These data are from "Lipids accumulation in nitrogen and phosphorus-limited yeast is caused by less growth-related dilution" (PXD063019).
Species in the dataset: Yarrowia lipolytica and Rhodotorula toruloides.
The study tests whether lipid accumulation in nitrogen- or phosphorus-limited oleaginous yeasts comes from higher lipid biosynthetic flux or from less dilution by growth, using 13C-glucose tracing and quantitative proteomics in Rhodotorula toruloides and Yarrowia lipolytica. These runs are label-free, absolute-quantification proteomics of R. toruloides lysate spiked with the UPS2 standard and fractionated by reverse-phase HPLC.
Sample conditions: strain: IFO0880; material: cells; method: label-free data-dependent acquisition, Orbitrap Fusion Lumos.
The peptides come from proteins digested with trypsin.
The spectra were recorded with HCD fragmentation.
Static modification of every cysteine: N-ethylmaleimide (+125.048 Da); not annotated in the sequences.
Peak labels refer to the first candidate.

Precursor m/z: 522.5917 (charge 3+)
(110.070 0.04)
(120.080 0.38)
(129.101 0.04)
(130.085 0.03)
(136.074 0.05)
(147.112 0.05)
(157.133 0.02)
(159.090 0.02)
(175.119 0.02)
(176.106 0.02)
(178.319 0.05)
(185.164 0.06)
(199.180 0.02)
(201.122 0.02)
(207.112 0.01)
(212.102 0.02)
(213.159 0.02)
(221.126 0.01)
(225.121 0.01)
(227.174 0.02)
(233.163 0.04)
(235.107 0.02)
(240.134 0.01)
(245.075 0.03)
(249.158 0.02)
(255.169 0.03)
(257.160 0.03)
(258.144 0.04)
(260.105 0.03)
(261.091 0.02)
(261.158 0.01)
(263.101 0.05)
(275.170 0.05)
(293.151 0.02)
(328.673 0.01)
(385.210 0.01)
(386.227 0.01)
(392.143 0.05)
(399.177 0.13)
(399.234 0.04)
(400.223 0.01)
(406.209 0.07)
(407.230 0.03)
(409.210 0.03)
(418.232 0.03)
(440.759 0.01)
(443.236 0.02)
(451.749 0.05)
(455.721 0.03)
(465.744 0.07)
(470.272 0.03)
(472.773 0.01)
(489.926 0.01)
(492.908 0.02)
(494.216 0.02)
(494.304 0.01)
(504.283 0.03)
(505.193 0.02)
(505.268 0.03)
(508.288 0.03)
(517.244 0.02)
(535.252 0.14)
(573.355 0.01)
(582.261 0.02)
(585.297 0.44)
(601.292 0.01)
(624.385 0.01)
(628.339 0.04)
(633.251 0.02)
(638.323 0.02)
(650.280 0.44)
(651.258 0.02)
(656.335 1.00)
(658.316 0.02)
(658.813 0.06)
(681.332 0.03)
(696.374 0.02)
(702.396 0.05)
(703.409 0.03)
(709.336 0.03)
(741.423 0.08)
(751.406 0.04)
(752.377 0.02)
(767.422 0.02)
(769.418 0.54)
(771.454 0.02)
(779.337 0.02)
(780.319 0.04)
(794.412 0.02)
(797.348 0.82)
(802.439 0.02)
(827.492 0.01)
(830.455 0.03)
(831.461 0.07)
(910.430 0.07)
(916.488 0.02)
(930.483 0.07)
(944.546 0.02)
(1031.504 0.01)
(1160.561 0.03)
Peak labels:
F immonium	120.080
y1-H2O	129.101
y1-NH3	130.085
y1	147.112
internal LF-CO	233.163
internal FD-CO	235.107
internal DE	245.075
y2-H2O	257.160
y2-NH3	258.144
internal MQ	260.105
internal EM	261.091
internal LF	261.158
internal FD	263.101
y2	275.170
b5(2+)	293.151
b6(2+)	328.673
b7(2+)	385.210
internal FDE	392.143
y6(2+)	399.177
b3	399.234
y3	406.209
y7(2+)	455.721
b4	470.272
y4-H2O	517.244
y4	535.252
b5	585.297
a6	628.339
y5-NH3	633.251
b6-H2O	638.323
y5	650.280
b6	656.335
a7	741.423
b7-H2O	751.406
b7	769.418
y6-H2O	779.337
y6-NH3	780.319
y6	797.348
y7	910.430
b8	916.488
b9	1031.504
b10	1160.561
Plausible peptides:
  RLEADALFDEMQK, probability 99%
Modified residues: none; Molecular formula: C67H108N18O23S; Precursor error: -1.4 ppm; Explained intensity: 76%; Bonds covered: 10 of 12